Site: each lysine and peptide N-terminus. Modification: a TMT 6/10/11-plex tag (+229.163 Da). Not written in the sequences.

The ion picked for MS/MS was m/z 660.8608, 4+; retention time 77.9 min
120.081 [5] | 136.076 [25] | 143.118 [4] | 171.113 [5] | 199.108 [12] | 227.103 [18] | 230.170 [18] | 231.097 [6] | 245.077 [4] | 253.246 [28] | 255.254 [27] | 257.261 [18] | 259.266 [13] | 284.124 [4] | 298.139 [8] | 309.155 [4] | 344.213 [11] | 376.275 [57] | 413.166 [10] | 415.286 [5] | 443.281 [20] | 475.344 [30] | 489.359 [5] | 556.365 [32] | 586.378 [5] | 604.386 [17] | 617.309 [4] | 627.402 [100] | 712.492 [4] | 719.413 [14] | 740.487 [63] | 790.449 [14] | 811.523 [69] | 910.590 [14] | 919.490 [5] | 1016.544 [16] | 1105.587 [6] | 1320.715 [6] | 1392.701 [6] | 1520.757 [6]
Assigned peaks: immonium Y = 136.076, internal AV-CO = 143.118, internal AV = 171.113, internal PE-CO = 199.108, internal PE = 227.103, cleaved tag = 230.170, internal TE = 231.097, internal DE = 245.077, internal PEA = 298.139, b1 = 344.213, y1 = 376.275, internal PEAD = 413.166, a2 = 415.286, b2 = 443.281, y2 = 475.344, b3 = 556.365, y3-H2O = 586.378, y3 = 604.386, b4 = 627.402, a5 = 712.492, y4 = 719.413, b5 = 740.487, y5 = 790.449, b6 = 811.523, b7 = 910.590, y6 = 919.490, y7 = 1016.544, p 2+ = 1320.715
Interpretation: NVLAIAVATEYSYPEADEVK (0.99)
Formula: C114[13C]8H192N24[15N]2O38
Error: +1.6 ppm
Matched intensity: 82%
Backbone bonds with an ion: 14 of 19
Order not shown by the fragments: A8-Y13

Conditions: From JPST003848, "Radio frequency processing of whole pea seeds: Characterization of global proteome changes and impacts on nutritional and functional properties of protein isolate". Sample species: Lathyrus oleraceus subsp. oleraceus. The sample: material: seed protein isolate. Protease used: trypsin. The mass spectrometer was Q Exactive.